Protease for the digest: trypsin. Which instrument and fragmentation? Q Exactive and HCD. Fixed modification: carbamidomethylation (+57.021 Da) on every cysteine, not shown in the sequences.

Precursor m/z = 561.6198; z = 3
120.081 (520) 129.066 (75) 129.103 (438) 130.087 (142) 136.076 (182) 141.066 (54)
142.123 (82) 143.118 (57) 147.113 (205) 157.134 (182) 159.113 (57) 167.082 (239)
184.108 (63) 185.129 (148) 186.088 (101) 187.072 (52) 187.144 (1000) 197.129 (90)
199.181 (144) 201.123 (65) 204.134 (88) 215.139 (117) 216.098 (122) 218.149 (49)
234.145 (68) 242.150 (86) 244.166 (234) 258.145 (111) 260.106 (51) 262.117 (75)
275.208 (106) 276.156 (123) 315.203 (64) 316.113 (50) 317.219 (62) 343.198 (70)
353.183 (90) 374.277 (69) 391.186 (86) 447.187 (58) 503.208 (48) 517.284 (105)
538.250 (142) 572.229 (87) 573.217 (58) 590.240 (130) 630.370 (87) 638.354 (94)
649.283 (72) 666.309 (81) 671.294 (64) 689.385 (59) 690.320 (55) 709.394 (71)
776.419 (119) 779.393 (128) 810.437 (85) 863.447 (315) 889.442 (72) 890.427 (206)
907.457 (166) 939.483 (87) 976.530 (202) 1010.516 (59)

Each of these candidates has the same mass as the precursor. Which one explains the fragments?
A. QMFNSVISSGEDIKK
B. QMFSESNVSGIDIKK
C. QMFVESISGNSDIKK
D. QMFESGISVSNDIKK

A (QMFNSVISSGEDIKK).

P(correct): 0.99
Peak identities: 120.081 = immonium F, 129.103 = y1-H2O, 130.087 = y1-NH3, 147.113 = y1, 260.106 = b2, 275.208 = y2, 503.208 = b4-H2O, 590.240 = b5-H2O, 689.385 = y6, 776.419 = y7, 863.447 = y8, 976.530 = y9